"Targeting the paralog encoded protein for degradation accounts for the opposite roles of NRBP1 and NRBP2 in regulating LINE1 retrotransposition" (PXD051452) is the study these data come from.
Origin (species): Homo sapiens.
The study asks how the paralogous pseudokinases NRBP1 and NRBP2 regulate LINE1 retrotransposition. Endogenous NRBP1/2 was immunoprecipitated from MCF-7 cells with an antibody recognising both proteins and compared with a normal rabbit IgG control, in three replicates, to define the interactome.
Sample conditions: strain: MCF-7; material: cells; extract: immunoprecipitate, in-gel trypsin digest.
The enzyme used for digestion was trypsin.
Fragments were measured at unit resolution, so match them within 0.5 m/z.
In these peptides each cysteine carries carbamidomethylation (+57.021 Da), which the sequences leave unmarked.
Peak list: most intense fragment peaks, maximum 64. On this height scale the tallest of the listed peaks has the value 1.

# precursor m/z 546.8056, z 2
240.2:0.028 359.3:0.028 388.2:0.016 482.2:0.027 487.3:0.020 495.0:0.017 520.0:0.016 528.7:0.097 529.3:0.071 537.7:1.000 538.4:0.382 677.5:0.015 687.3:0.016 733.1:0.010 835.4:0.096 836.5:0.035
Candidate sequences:
* EKGTW[+3.9949]VQLK	fair
Precursor neutral mass: 1091.597 Da
Labelled peaks: b_2-H2O 240.2, y_8²⁺ 482.2, y_4 487.3, precursor-H2O²⁺ 537.7, b_6-H2O 687.3, y_7 835.4, y_7 M+1 836.5